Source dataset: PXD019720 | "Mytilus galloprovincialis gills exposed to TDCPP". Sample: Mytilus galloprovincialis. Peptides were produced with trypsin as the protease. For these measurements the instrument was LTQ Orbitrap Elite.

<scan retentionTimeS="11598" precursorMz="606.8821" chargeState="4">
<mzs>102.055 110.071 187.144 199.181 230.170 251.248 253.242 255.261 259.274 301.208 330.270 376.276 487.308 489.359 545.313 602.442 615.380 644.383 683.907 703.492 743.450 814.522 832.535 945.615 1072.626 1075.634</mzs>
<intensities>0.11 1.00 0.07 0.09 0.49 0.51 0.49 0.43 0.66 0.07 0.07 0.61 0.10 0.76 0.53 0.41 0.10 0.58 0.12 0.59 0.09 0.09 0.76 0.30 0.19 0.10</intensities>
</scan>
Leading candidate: (+229.16)-SLDVVK(+229.16)EHLIETLLK(+229.16) (high)
Mods: a TMT 6/10/11-plex tag on the N-terminus, a TMT 6/10/11-plex tag on K6 and a TMT 6/10/11-plex tag on K15; Error: +0.9 ppm; Bond coverage: 11 of 14; Protein: VWFA domain-containing protein (MGAL_10B079265, A0A8B6FVB6); Taxon: Mytilus galloprovincialis; Residues the ladder does not order: S1-D3, K6-E7
Ions assigned: 102.055 immonium E; 110.071 immonium H; 230.170 intact tag; 376.276 y1; 487.308 K(+229.16)E internal; 489.359 y2; 545.313 b3; 602.442 y3; 615.380 b7^2; 644.383 b4; 683.907 b8^2; 703.492 y4; 743.450 b5; 814.522 y5-H2O; 832.535 y5; 945.615 y6